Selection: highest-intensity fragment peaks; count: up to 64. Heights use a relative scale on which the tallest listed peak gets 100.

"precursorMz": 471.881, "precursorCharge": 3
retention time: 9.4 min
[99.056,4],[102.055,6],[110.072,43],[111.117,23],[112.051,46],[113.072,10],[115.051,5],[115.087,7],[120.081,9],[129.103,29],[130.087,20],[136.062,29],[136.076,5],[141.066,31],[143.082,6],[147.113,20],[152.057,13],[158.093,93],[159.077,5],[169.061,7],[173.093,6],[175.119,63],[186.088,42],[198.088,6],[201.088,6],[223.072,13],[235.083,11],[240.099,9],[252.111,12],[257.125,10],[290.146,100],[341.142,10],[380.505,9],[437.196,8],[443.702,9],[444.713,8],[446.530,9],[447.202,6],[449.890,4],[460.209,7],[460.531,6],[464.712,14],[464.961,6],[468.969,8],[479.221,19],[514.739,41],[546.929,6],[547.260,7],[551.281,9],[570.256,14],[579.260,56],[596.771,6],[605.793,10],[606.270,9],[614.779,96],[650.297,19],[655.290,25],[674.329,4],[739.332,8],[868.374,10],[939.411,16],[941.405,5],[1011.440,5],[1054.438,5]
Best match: NAAEAAHMRGDDR, 99%
PTMs: none
Elemental formula: C54H88N22O21S
Calculated mass: 1412.6215 Da
Share of listed intensity explained: 57%
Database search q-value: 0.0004
Precursor neutral mass: 1412.621 Da
Stretches of unproven order: H7-D11
Annotated peaks:
[99.056,4] <?>,[102.055,6] <imm E>,[110.072,43] <imm H>,[111.117,23] <?>,[112.051,46] <?>,[113.072,10] <?>,[115.051,5] <?>,[115.087,7] <internal AA-CO>,[120.081,9] <?>,[129.103,29] <?>,[130.087,20] <?>,[136.062,29] <?>,[136.076,5] <?>,[141.066,31] <?>,[143.082,6] <internal AA>,[147.113,20] <?>,[152.057,13] <?>,[158.093,93] <a2>,[159.077,5] <?>,[169.061,7] <b2-NH3>,[173.093,6] <internal AE-CO>,[175.119,63] <y1>,[186.088,42] <b2>,[198.088,6] <?>,[201.088,6] <internal AE>,[223.072,13] <?>,[235.083,11] <?>,[240.099,9] <b3-NH3>,[252.111,12] <?>,[257.125,10] <b3>,[290.146,100] <y2>,[341.142,10] <?>,[380.505,9] <?>,[437.196,8] <?>,[443.702,9] <y7++>,[444.713,8] <?>,[446.530,9] <?>,[447.202,6] <?>,[449.890,4] <?>,[460.209,7] <?>,[460.531,6] <?>,[464.712,14] <?>,[464.961,6] <?>,[468.969,8] <?>,[479.221,19] <y8++>,[514.739,41] <y9++>,[546.929,6] <?>,[547.260,7] <?>,[551.281,9] <?>,[570.256,14] <y10-H2O++>,[579.260,56] <y10++>,[596.771,6] <?>,[605.793,10] <?>,[606.270,9] <y11-NH3++>,[614.779,96] <y11++>,[650.297,19] <y12++>,[655.290,25] <?>,[674.329,4] <?>,[739.332,8] <?>,[868.374,10] <?>,[939.411,16] <?>,[941.405,5] <?>,[1011.440,5] <y9-NH3>,[1054.438,5] <?>

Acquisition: Sample organism: Caulobacter vibrioides NA1000. The sample: strain: NA1000; material: cells; genotype: wild type; time: exponential phase; medium: PYE; extract: SCX fraction, IMAC phosphopeptide enrichment. Protease: trypsin. Precursors were fragmented using HCD; instrument: Q Exactive.